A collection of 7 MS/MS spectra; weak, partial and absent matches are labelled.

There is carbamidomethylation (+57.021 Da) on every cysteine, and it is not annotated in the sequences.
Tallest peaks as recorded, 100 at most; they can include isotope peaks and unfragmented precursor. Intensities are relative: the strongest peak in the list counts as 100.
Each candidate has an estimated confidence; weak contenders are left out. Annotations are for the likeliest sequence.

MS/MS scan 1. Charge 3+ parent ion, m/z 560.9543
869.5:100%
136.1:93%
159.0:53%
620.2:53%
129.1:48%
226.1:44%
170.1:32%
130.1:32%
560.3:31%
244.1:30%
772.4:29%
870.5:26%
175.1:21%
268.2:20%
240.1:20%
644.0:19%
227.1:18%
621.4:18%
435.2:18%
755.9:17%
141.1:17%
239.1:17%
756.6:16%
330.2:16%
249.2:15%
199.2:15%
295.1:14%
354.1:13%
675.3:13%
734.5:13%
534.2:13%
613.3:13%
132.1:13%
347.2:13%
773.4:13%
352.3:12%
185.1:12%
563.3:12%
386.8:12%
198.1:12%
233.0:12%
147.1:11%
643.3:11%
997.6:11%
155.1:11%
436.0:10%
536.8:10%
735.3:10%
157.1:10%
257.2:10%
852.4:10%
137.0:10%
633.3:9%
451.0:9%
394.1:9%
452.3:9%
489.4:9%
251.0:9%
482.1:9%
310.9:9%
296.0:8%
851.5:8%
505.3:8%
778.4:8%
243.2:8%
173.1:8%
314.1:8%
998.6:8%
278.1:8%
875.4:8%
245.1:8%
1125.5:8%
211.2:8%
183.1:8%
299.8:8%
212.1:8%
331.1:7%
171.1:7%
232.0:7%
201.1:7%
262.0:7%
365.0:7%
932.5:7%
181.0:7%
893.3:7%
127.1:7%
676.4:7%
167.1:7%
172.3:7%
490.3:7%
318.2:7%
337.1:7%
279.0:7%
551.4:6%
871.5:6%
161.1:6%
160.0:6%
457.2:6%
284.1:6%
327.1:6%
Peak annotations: y1 +R (175.1); y2 +S (262.0); y4 +EN (505.3); y6 +IG (675.3); y7 +P (772.4); y7^2 (386.8); y8 +P (869.5); y8^2 (435.2); y9 +K (997.6); y10 +Q (1125.5); y10^2 (563.3); b2 +WG (244.1); b2-H2O (226.1); b10-H2O^2 (551.4); imm(W) (159.0); y6 13C (676.4); y7 13C (773.4); y8 13C (870.5); y9 13C (998.6)
Putative peptide: WGSPQQKPPIGENSR (0.99)
PTMs: none | Calculated mass: 1679.8380 Da | Explained intensity: 29% | Residues whose order the peaks leave open: W1-G2, S3-Q5, I10-G11, E12-N13

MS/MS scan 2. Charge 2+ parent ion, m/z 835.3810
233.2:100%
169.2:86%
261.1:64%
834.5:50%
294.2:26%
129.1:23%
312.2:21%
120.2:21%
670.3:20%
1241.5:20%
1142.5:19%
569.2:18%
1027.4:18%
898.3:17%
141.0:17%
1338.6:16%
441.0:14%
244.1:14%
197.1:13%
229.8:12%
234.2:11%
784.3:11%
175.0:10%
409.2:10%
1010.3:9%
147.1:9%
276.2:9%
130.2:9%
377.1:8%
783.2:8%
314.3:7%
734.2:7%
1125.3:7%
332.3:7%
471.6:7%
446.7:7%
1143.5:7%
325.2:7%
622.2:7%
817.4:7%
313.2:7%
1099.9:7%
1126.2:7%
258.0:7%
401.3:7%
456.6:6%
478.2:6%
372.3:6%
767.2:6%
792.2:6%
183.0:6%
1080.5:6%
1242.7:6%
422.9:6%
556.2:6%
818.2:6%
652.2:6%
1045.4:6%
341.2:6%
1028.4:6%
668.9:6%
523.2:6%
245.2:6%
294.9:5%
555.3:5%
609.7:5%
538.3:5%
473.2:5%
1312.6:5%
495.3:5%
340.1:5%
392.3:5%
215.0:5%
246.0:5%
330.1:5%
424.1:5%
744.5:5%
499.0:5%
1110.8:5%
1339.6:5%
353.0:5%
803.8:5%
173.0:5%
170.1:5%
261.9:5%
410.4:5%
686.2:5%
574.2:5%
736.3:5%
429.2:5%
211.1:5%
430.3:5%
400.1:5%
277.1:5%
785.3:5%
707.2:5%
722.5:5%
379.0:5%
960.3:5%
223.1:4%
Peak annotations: y1 +K (147.1); y2 +F (294.2); y3 +D (409.2); y4 +C (569.2); y5 +T (670.3); y6 +N (784.3); y7 +N (898.3); y8 +E (1027.4); y9 +D (1142.5); y10 +V (1241.5); y11 +P (1338.6); b2 +FL (261.1); b3 +A (332.3); b4 +P (429.2); y1-H2O (129.1); y2-H2O (276.2); y3-NH3 (392.3); y8-NH3 (1010.3); b2-NH3 (244.1); a2 (233.2); a4 (401.3); y6 13C (785.3); y8 13C (1028.4); y9 13C (1143.5); y10 13C (1242.7); y11 13C (1339.6)
Putative peptide: FLAPVDENNTCDFK (0.99)
PTMs: only the fixed ones | Calculated mass: 1668.7454 Da | Explained intensity: 42% | Residues whose order the peaks leave open: F1-L2

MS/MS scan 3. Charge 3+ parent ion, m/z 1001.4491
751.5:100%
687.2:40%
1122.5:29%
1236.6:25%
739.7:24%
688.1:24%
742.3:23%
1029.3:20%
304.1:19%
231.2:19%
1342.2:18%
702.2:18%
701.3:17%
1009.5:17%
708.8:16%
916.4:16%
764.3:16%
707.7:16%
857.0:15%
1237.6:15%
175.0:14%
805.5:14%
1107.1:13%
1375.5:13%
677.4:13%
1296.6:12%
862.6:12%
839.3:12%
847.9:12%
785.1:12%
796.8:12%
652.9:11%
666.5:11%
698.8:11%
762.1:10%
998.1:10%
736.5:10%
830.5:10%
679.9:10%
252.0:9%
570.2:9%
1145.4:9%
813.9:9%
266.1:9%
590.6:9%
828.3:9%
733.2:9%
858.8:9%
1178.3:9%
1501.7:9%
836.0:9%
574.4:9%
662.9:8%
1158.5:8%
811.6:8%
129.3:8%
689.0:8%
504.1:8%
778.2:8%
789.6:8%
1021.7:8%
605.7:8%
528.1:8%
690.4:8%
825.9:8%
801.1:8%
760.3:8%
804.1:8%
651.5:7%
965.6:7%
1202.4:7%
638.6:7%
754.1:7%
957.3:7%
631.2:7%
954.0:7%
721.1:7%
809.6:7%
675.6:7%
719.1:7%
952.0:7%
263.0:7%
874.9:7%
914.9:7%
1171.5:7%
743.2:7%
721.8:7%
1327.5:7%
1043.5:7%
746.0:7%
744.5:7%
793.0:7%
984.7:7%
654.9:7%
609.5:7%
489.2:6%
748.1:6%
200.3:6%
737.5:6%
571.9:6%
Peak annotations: y1 +R (175.0); y11 (1171.5); y15^2 (751.5); b14^2 (801.1); b17^2 +GSS (916.4); b18^2 +A (952.0); y6 or y14^2 (702.2); b13 or y15 (1501.7)
Putative peptide: SCVYSPTSPCTCTVGSSATVPTMEGPLR (0.60)

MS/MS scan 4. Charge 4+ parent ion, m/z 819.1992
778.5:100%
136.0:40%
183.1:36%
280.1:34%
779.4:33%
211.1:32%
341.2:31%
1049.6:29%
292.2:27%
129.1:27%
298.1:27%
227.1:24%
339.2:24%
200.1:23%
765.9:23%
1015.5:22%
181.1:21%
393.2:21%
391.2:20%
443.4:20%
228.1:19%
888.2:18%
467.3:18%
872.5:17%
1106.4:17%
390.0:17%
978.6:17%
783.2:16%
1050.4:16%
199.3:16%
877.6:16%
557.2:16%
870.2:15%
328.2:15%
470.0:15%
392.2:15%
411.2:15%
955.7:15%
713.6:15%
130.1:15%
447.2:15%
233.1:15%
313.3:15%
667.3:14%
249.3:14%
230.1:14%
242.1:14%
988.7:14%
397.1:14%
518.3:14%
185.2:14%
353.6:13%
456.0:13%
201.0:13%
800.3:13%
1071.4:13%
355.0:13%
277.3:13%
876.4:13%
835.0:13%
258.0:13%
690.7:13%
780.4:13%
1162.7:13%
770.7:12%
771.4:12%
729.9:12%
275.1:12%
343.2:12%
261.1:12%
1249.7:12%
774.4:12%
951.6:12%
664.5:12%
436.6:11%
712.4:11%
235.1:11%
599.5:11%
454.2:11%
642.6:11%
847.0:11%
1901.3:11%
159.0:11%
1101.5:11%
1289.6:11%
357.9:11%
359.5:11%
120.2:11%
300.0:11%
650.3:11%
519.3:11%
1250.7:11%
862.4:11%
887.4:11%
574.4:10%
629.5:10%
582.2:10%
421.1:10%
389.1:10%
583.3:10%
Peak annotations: y6^2 (341.2); y7 +P (778.5); y7^2 (390.0); y8 +V (877.6); y9 +T (978.6); y10 +A (1049.6); y11 +L (1162.7); y12 +S (1249.7); y15^2 +APL (765.9); b2 +LF (261.1); b4 +AD (447.2); b5 +A (518.3); b7 +QQ (774.4); b8 +L (887.4); b9 +Q (1015.5); b15^2 (872.5); y3-NH3 (328.2); a2 (233.1); imm(F) (120.2); imm(Y) (136.0); y7 13C (779.4); y10 13C (1050.4)
Putative peptide: LFADAQQLQPLQVYQAPLSLATVPHQALGR (0.99)
PTMs: none | Calculated mass: 3272.7670 Da | Explained intensity: 29% | Residues whose order the peaks leave open: L1-F2, A3-D4, P10-Q15, A16-L18, H25-R30

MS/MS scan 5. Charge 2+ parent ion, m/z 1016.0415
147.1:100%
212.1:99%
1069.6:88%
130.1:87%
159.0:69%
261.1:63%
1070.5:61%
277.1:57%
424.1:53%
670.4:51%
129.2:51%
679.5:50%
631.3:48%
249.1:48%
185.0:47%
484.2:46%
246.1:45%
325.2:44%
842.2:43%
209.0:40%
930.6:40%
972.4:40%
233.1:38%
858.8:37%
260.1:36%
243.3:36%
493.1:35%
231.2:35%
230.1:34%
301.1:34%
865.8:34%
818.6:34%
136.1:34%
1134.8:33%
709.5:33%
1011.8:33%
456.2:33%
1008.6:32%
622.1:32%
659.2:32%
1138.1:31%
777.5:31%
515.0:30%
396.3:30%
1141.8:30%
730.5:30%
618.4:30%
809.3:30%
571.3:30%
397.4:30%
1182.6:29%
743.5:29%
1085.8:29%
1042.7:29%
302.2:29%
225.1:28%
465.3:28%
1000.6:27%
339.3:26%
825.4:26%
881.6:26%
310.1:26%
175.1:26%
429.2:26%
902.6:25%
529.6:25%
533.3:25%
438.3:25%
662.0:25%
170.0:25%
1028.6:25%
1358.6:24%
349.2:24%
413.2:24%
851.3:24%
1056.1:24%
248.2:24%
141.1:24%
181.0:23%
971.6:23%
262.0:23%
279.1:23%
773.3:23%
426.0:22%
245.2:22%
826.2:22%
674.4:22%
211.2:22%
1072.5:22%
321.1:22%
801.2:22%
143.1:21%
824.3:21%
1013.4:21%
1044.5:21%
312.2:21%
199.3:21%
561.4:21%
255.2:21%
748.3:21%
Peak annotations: y1 +K (147.1); y2 +I (260.1); y5 +TEA (561.4); y6 +I (674.4); b2 +KT (230.1); b3 +A (301.1); b4 +H (438.3); b7 +SFE (801.2); b9 +QV (1028.6); b12^2 +LTD (679.5); y1-H2O (129.2); b2-H2O (212.1); a7 (773.3)
Putative peptide: KTAHSFEQVLTDITEAIK (0.99)
PTMs: none | Calculated mass: 2030.0684 Da | Explained intensity: 16% | Residues whose order the peaks leave open: K1-T2, S5-E7, Q8-V9, L10-D12, T14-A16

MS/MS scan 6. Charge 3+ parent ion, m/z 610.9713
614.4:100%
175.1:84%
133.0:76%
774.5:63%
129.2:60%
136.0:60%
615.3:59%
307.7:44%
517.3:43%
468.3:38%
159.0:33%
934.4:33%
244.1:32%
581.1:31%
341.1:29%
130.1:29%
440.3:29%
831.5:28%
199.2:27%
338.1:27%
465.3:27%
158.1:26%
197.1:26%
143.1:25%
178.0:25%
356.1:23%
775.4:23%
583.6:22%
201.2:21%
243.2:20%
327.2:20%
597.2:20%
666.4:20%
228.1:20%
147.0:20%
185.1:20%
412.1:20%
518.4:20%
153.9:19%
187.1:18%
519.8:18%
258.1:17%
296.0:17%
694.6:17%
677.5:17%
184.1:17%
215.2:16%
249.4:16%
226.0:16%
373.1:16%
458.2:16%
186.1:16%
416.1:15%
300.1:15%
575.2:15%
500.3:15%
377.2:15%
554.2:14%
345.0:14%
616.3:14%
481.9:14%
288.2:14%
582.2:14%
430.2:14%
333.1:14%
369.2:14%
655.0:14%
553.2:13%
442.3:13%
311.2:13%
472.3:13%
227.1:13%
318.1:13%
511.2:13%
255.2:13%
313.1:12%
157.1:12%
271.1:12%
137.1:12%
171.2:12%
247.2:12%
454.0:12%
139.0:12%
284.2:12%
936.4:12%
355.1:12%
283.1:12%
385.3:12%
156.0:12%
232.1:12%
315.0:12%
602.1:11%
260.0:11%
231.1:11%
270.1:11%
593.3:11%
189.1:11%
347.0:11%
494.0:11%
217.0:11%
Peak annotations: y1 +R (175.1); y4 +GWV (517.3); y5 +P (614.4); y5^2 (307.7); y6 +C (774.5); y7 +C (934.4); b3 +EDK (373.1); y1-NH3 (158.1); y3-H2O (442.3); a2 (217.0); imm(W) (159.0); y4 13C (518.4); y6 13C (775.4)
Putative peptide: EDKILLNACCPGWVR (0.99)
PTMs: only the fixed ones | Calculated mass: 1829.8917 Da | Explained intensity: 23% | Residues whose order the peaks leave open: E1-K3, I4-A8, G12-V14

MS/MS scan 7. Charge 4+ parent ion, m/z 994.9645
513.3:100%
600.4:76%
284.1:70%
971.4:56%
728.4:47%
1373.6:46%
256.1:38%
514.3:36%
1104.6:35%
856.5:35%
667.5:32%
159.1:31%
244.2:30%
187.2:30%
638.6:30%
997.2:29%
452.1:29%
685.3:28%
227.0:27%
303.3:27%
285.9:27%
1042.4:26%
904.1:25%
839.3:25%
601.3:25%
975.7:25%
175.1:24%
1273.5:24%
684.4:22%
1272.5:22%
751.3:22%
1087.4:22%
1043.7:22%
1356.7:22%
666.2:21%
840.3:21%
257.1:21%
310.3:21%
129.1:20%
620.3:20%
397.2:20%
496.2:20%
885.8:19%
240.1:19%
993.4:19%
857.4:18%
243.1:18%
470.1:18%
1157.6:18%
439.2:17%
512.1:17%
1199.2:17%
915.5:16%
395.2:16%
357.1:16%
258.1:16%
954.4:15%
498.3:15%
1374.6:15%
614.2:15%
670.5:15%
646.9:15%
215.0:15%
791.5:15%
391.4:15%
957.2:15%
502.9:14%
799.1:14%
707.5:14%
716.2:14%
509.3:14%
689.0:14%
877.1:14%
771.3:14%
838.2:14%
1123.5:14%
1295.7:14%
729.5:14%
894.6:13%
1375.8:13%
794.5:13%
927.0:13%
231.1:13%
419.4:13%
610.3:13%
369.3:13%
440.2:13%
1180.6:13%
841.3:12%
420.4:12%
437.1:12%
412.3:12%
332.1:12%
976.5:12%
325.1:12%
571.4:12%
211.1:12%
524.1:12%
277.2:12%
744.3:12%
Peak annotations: y1 +R (175.1); y2 +Q (303.3); y4 +PL (513.3); y5 +S (600.4); y6 +Q (728.4); y7 +Q (856.5); y8 +D (971.4); y9 +A (1042.4); y10 +D (1157.6); y11 +D (1272.5); y12 +T (1373.6); y21^2 (1199.2); b6 (684.4); b7^2 +P (391.4); b17^2 (904.1); b19^2 +GE (997.2); b2-H2O (240.1); b21^2 or b10-H2O (1104.6); imm(W) (159.1); y4 13C (514.3); y5 13C (601.3); y6 13C (729.5); y7 13C (857.4); y12 13C (1374.6)
Putative peptide: EKEAPEPLVEEGSQGPEGESQPWLTDDADQQSPLQR (0.99)
PTMs: none | Calculated mass: 3975.8246 Da | Explained intensity: 36% | Residues whose order the peaks leave open: E1-E6, L8-G15, P16-E17, G18-E19, S20-L24, P33-L34

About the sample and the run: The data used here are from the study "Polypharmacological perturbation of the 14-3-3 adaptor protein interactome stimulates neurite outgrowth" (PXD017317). Sample: Rattus norvegicus. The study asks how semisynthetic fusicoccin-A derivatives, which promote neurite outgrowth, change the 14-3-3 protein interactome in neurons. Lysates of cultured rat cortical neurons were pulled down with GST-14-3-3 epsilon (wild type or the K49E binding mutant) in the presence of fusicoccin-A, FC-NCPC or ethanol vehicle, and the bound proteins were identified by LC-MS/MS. Protease: trypsin. Run on Orbitrap Fusion. MS2 resolution: low (0.5 m/z tolerance).